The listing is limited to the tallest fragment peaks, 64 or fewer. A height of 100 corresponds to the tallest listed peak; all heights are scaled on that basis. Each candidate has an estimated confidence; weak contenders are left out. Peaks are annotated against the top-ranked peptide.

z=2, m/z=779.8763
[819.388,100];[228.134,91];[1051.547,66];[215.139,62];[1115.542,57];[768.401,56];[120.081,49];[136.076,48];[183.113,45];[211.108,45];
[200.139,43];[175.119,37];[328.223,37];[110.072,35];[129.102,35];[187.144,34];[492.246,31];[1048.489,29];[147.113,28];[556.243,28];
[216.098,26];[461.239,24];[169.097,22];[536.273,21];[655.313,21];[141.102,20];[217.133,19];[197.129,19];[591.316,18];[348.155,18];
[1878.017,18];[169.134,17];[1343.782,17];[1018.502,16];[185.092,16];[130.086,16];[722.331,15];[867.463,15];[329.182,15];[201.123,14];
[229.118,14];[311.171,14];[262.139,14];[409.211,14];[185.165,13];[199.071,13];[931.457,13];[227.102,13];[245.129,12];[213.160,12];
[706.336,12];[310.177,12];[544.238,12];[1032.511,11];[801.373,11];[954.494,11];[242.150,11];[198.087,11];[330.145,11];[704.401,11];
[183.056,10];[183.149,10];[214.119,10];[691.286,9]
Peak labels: y1+ +K = 147.11 | y2+ +D = 262.14 | y3+ +F = 409.21 | y4+ +M[Oxidation] = 556.24 | y5+ +V = 655.31 | y6+ +L = 768.40 | y7+ +Y = 931.46 | y9+ +PS = 1115.54 | b2+ +LN = 228.13 | b3+ +T = 329.18 | y1-H2O+ = 129.10 | y1-NH3+ = 130.09 | y4-CH4SO+ = 492.25 | y5-CH4SO+ = 591.32 | y6-CH4SO+ = 704.40 | y7-CH4SO+ = 867.46 | y8-CH4SO+ = 954.49 | y9-CH4SO+ = 1051.55 | b2-NH3+ = 211.11 | b3-H2O+ = 311.17 | a2+ = 200.14 | PSY-H2O internal = 330.15 | PSY internal = 348.16 | PSYL internal = 461.24 | F immonium = 120.08 | Y immonium = 136.08
Call: LNTDPSYLVM[Oxidation]FDK
Conf.: 0.99
Other candidates: none
Modified residues: oxidation on M10
Formula: C70H107N15O23S
Error: -0.3 ppm
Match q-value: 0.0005
Order not shown by the fragments: L1-N2, P5-S6

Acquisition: Species in the dataset: Spodoptera frugiperda and Trichoplusia ni. Experimental condition: strain: Sf21; material: cells; extract: tryptic peptides, high pH reversed-phase prefractionated; method: MaxQuant Andromeda peak list, HCD FTMS. Protease for the digest: trypsin. These are deconvoluted peaks, so an ion of higher charge, the precursor included, can appear at its 1+ m/z.